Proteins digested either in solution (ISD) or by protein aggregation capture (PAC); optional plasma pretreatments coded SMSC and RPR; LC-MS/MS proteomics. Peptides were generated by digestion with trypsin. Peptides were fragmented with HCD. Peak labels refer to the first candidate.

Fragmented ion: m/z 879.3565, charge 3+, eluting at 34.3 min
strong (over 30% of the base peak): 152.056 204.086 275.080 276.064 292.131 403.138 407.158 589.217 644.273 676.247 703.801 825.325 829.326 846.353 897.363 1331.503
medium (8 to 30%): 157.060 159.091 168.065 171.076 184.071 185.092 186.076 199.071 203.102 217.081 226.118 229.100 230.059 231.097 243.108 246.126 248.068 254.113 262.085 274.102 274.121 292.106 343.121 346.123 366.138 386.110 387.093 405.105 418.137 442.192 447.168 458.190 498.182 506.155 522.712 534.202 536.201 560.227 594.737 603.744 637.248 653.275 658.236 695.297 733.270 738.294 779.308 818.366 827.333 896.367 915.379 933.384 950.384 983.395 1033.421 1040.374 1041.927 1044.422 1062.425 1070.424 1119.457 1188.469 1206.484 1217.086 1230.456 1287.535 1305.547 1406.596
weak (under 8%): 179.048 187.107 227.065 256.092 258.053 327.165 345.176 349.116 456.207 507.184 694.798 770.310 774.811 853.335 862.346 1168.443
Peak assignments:
- y2 +C[Carbamidomethyl]I, 292.131
- y3 +D, 407.158
- y4 +E, 536.201
- y5 +T, 637.248
- y6 +T, 738.294
- y7 +S, 825.325
- y8 +A, 896.367
- y9 +S, 983.395
- y10 +S, 1070.424
- y11 +C[Carbamidomethyl], 1230.456
- y12 +T, 1331.503
- b2 +C[Carbamidomethyl]N, 275.080
- b3 +Q, 403.138
- b4 +W, 589.217
- b5 +S, 676.247
- b6 +G, 733.270
- b7 +L, 846.353
- b8 +S, 933.384
- b9 +E, 1062.425
- b10 +G, 1119.457
- b11 +S, 1206.484
- b12 +V, 1305.547
- b13 +T, 1406.596
- y2-H2O, 274.121
- b2-NH3, 258.053
- b3-NH3, 386.110
- b5-H2O, 658.236
- b7-NH3, 829.326
- b8-H2O, 915.379
- b9-H2O, 1044.422
- b11-H2O, 1188.469
- b12-H2O, 1287.535
- int TT-H2O, 185.092
- int SV, 187.107
- int SE-H2O, 199.071
- int TT, 203.102
- int SE, 217.081
- int C[Carbamidomethyl]S-H2O, 230.059
- int TE, 231.097
- int NQ, 243.108
- int C[Carbamidomethyl]S, 248.068
- int SEG-H2O, 256.092
- int TC[Carbamidomethyl], 262.085
- int SEG, 274.102
- int DC[Carbamidomethyl], 276.064
- int SGLS, 345.176
- int TED, 346.123
- int TC[Carbamidomethyl]S, 349.116
- int EDC[Carbamidomethyl]-H2O, 387.093
- int EDC[Carbamidomethyl], 405.105
- int TTED, 447.168
- int TEDC[Carbamidomethyl], 506.155
- Imm-W, 159.091
Sequence: C[Carbamidomethyl]NQWSGLSEGSVTC[Carbamidomethyl]SSASTTEDC[Carbamidomethyl]I (0.99)
Modifications: carbamidomethylation on C1, carbamidomethylation on C14 and carbamidomethylation on C23 | Calculated monoisotopic mass: 2635.0472 Da | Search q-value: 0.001 | Precursor neutral mass: 2635.048 Da | Cleavage: one end was not made by the enzyme